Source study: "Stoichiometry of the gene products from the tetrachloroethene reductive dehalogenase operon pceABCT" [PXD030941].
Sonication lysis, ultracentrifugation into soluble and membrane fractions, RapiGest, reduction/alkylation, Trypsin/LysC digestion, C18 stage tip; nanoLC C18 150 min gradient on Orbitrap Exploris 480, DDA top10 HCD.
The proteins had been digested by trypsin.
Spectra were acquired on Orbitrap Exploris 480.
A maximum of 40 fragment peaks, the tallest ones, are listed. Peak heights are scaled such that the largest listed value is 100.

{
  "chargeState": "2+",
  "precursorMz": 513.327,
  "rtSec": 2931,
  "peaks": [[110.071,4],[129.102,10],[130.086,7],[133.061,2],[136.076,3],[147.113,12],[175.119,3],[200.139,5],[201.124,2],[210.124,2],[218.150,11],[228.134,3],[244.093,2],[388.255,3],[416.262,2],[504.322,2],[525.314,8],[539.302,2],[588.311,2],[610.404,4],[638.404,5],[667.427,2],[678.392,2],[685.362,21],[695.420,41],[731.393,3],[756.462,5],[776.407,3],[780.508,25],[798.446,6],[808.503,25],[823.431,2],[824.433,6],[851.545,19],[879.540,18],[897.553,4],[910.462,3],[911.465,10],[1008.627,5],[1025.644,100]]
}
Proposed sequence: RIPTGIGLAK 99%
Formula: C46H84N14O12
Calculated monoisotopic mass: 1024.6393 Da
Explained intensity: 79%
Backbone bonds with an ion: 6 of 9
Observed mass: 1024.639 Da
Residues whose order the peaks leave open: R1-I2, P3-G5
Interpreted peaks:
mz,ion
129.102,y1-H2O+
130.086,y1-NH3+
147.113,y1+
200.139,y2-H2O+
201.124,y2-NH3+
218.150,y2+
228.134,int(GIG)
388.255,y4+
504.322,parent-H2O++
525.314,b5+
610.404,a6+
638.404,b6+
667.427,a7+
678.392,b7-NH3+
695.420,b7+
756.462,y8+
780.508,a8+
808.503,b8+
851.545,a9+
879.540,b9+
1025.644,parent+